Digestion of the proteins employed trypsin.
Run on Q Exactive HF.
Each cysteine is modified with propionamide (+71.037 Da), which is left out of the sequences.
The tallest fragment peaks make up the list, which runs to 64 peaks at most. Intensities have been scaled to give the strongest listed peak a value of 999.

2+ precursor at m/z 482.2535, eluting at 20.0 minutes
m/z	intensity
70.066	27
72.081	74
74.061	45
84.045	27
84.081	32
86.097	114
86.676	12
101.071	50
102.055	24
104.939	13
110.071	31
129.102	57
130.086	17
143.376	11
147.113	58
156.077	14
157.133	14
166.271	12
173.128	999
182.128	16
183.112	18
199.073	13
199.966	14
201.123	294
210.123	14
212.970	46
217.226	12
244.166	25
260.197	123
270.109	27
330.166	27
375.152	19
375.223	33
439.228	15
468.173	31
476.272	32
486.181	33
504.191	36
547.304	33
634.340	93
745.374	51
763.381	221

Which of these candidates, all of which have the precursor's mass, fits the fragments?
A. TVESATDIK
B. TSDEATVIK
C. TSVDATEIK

The answer is A.

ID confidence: very strong, 99%
Ion assignments: imm. V 72.081; a1+ 74.061; imm. E-H2O 84.045; imm. K-NH3 84.081; imm. L/I 86.097; imm. E 102.055; y1-H2O+ 129.102; y1-NH3+ 130.086; y1+ 147.113; a2+ 173.128; b2-H2O+ 183.112; b2+ 201.123; y2+ 260.197; b3+ 330.166; SATD internal 375.152; y3+ 375.223; y4+ 476.272; y5+ 547.304; y6+ 634.340; y7-H2O+ 745.374; y7+ 763.381